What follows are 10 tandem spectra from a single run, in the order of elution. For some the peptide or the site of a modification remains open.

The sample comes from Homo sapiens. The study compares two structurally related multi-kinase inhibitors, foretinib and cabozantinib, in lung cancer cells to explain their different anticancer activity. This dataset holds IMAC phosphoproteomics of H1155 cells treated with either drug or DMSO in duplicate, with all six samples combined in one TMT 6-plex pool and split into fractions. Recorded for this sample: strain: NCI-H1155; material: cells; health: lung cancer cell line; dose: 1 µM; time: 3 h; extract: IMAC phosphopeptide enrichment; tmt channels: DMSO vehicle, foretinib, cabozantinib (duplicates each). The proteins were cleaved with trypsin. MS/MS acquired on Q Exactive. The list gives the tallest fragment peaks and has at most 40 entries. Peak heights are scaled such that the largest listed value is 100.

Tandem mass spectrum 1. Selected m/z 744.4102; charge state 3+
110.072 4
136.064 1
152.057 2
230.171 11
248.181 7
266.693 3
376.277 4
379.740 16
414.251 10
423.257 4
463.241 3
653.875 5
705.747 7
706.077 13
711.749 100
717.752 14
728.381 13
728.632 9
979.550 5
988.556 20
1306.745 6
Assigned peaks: 230.17 = tag ion, 266.69 = y2++, 376.28 = y1, 379.74 = y4++, 414.25 = y5-H3PO4++, 463.24 = y5++, 653.88 = b7++, 711.75 = p-H3PO4+++, 1306.75 = b7
Proposed peptide: (+229.16)-EK(+229.16)LQSFDS(+79.97)PERK(+229.16)
Confidence: 0.70
Also possible: none close
Measured neutral mass: 2230.209 Da

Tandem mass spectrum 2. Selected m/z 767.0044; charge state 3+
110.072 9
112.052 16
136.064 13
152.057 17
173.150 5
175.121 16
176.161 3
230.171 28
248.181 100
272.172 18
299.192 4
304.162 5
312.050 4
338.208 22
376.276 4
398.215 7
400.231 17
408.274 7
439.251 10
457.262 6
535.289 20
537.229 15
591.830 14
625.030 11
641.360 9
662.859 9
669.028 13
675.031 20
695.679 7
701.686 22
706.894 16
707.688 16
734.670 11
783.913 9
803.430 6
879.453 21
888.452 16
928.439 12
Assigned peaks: none
Proposed peptide: none found
Measured neutral mass: 2297.991 Da

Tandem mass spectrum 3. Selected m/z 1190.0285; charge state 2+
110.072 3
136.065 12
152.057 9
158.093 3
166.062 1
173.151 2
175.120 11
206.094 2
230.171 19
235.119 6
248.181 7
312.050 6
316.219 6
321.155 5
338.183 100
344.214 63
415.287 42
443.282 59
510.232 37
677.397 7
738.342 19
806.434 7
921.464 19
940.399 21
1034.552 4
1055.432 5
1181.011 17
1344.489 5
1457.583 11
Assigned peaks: 110.07 = Imm-H, 158.09 = y1-NH3, 175.12 = y1, 230.17 = tag ion, 235.12 = int PH, 316.22 = a1, 321.16 = y2-NH3, 338.18 = y2, 344.21 = b1, 415.29 = a2, 443.28 = b2, 510.23 = y4, 677.40 = b4, 738.34 = y6, 806.43 = b5, 921.46 = b6, 940.40 = y8, 1034.55 = b7, 1055.43 = y9, 1181.01 = p-H2O++
Proposed peptide: [+229.1629]-NVPHEDIC[+58.0055]EDSDIDGDYR
Confidence: 0.90
Also possible: none close
Protein: Importin subunit alpha-3 (KPNA4, O00629)
Location: 50-67
Measured neutral mass: 2378.042 Da

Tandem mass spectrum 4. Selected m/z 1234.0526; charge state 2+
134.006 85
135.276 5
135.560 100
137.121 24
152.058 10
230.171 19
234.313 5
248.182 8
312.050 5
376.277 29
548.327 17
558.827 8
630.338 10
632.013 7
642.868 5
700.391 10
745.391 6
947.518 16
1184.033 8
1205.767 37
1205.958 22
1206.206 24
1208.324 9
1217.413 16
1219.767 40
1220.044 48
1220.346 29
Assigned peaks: none
Proposed peptide: unidentified
Measured neutral mass: 2466.091 Da

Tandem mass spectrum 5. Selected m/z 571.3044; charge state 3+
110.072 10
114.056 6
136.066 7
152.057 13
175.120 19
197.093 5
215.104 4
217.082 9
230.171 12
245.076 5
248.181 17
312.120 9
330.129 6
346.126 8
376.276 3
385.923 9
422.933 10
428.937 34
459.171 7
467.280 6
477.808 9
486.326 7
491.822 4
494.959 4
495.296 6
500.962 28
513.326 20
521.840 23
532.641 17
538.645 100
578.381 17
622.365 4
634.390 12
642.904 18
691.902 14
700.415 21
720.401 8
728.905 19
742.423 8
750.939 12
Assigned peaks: 114.06 = b1, 175.12 = y1, 197.09 = b2-H2O, 215.10 = b2, 217.08 = int TD, 230.17 = tag ion, 245.08 = int DE, 312.12 = b3-H2O, 330.13 = b3, 346.13 = int TDE, 459.17 = b4, 486.33 = y6-H3PO4++, 513.33 = y4-H3PO4, 521.84 = y7-H3PO4++, 538.65 = p-H3PO4+++, 578.38 = y8-H3PO4++, 642.90 = y9-H3PO4++, 691.90 = y9++, 700.42 = y10-H3PO4++, 720.40 = b11-H3PO4++, 750.94 = y11-H3PO4++
Proposed peptide: (+42.01)-ATDELATK(+229.16)LS(+79.97)RR
Confidence: 0.75
Also possible: (+42.01)-ATDELAT(+79.97)K(+229.16)LSRR (0.20)
The doubt is over which residue is modified.
Protein: EF-hand domain-containing protein D2 (EFHD2, Q96C19)
Location: 2-13
Measured neutral mass: 1710.891 Da

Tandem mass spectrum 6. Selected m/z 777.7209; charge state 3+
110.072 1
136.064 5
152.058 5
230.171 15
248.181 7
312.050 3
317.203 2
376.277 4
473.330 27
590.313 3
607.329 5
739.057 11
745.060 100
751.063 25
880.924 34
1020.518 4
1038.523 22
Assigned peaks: 230.17 = tag ion, 317.20 = b1, 376.28 = y1, 473.33 = y2, 590.31 = b3, 607.33 = y10-H3PO4++, 745.06 = p-H3PO4+++, 880.92 = b15-H3PO4++, 1020.52 = b7
Proposed peptide: (+229.16)-SSWLSTEGGRDSAQS(+79.97)PK(+229.16)
Confidence: 0.75
Also possible: (+229.16)-SSWLSTEGGRDS(+79.97)AQSPK(+229.16) (0.10)
The doubt is over which residue is modified.
Protein: Rab11 family-interacting protein 5 (RAB11FIP5, Q9BXF6)
Location: 282-298
Measured neutral mass: 2330.141 Da

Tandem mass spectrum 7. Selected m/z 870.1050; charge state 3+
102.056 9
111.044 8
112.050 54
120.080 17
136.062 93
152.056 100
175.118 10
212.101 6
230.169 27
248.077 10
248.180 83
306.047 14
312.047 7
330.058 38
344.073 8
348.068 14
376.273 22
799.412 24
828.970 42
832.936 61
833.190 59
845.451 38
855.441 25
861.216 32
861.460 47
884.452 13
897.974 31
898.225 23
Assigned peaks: none
Proposed peptide: unassigned
Measured neutral mass: 2607.293 Da

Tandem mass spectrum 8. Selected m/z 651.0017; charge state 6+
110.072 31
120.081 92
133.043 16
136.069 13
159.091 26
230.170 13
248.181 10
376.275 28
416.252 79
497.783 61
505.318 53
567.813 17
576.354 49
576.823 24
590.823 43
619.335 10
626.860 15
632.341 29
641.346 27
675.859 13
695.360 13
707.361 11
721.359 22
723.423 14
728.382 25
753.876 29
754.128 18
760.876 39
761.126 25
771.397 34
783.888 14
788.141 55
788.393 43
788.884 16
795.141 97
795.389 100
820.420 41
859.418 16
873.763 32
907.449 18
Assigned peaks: 110.07 = Imm-H, 120.08 = Imm-F, 159.09 = Imm-W, 230.17 = tag ion, 376.28 = y1, 416.25 = b3++, 497.78 = b4++, 505.32 = y2, 576.35 = y3, 590.82 = b5++, 632.34 = b6-H2O++, 641.35 = b6++, 695.36 = y15+++, 723.42 = y4, 728.38 = y16+++, 771.40 = y17+++, 795.39 = b8++, 820.42 = y18+++
Proposed peptide: [+229.1629]-EK[+229.1629]DYWTC[+58.0055]FEVNEREEAERPLHFAEK[+229.1629]
Confidence: 0.90
Also possible: none close
Protein: Arf-GAP with Rho-GAP domain, ANK repeat and PH domain-containing protein 1 (ARAP1, Q96P48)
Location: 1216-1240
Measured neutral mass: 3899.967 Da

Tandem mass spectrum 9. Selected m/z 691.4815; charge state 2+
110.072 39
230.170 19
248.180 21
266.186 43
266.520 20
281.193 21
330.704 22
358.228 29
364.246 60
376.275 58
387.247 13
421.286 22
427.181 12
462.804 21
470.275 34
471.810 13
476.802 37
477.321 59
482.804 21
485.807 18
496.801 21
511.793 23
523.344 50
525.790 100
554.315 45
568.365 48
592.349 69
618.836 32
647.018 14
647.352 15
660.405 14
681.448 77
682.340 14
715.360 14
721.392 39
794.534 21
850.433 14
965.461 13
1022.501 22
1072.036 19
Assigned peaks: none
Proposed peptide: no reliable match
Measured neutral mass: 1380.948 Da

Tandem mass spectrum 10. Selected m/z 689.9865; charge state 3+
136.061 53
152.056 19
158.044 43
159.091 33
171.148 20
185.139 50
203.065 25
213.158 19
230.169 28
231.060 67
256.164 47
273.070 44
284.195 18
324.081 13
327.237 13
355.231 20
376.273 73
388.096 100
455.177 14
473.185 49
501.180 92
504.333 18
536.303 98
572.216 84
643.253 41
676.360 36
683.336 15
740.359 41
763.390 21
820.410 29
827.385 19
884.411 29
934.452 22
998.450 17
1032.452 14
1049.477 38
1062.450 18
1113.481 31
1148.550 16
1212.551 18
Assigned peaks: 158.04 = b1, 230.17 = tag ion, 256.16 = int IAA, 273.07 = b2, 284.20 = int ALV, 355.23 = int AALV, 376.27 = y1, 388.10 = b3, 473.19 = a4, 501.18 = b4, 572.22 = b5, 643.25 = b6
Proposed peptide: [+42.0106]-DDDIAALVVDNGSGM[+15.9949]C[+58.0055]K[+229.1629]
Confidence: 0.90
Also possible: none close
Protein: Actin, cytoplasmic 1 (ACTB, P60709)
Location: 2-18
Measured neutral mass: 2066.938 Da